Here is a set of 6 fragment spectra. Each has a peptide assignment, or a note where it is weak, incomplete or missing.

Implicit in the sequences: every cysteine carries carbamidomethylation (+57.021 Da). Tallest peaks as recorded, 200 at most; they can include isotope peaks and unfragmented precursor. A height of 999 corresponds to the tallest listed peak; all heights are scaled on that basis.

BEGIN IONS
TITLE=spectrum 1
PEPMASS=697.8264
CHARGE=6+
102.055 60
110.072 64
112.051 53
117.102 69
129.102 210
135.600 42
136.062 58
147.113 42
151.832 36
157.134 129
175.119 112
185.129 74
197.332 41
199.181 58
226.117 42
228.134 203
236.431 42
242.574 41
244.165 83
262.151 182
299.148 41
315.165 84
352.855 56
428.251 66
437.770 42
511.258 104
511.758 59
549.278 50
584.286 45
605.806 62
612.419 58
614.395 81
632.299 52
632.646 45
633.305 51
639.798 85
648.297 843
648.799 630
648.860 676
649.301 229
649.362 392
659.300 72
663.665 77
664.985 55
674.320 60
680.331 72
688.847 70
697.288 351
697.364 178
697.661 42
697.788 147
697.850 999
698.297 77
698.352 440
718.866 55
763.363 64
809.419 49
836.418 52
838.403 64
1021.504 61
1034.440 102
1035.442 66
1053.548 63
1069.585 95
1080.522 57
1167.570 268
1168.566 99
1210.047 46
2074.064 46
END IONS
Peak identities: no ion series assigned
Best candidate: unassigned

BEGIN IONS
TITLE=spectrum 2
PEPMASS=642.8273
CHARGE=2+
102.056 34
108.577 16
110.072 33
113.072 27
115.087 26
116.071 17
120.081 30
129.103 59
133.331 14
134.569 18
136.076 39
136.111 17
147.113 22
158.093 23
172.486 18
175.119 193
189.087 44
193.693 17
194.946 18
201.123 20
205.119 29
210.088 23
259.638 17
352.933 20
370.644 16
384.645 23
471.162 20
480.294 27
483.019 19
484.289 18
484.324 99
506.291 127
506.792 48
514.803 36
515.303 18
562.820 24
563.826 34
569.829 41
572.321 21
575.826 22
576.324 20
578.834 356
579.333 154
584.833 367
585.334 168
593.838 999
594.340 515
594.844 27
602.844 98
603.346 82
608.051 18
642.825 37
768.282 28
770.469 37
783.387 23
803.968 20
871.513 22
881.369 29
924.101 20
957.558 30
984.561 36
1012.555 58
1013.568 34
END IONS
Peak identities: no ion series assigned
Best candidate: no reliable match

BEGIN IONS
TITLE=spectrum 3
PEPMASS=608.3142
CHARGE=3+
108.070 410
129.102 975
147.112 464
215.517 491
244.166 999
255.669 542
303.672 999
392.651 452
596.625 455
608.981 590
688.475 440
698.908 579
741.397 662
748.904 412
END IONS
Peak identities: no ion series assigned
Best candidate: no peptide assigned

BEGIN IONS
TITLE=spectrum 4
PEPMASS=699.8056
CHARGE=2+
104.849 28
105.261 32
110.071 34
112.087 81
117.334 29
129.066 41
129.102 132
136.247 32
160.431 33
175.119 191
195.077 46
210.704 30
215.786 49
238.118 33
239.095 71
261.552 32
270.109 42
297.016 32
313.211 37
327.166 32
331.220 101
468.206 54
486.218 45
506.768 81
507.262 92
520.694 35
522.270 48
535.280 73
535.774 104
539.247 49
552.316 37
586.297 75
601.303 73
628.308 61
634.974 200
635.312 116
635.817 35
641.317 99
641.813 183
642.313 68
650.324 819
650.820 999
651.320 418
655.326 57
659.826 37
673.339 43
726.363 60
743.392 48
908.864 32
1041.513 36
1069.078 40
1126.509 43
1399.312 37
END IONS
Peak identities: no ion series assigned
Best candidate: none found

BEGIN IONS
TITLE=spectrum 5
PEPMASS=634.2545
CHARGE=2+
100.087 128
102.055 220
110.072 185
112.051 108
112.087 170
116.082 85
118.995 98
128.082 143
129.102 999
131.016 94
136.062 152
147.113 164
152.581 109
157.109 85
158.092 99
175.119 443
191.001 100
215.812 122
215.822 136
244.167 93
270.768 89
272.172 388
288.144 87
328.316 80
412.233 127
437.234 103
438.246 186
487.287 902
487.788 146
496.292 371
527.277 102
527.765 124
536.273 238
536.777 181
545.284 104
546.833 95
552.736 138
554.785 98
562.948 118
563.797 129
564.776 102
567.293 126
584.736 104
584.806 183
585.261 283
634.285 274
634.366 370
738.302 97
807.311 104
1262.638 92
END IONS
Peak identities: no ion series assigned
Best candidate: none found

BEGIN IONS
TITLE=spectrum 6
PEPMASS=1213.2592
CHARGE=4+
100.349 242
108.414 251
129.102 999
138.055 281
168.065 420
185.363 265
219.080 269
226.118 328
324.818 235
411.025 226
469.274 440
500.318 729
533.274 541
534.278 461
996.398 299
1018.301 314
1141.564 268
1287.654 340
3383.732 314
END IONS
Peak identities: no ion series assigned
Best candidate: none found

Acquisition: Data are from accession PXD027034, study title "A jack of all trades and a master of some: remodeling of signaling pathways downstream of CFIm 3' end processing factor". The sample was taken from Homo sapiens. The peptides were measured on Q Exactive HF.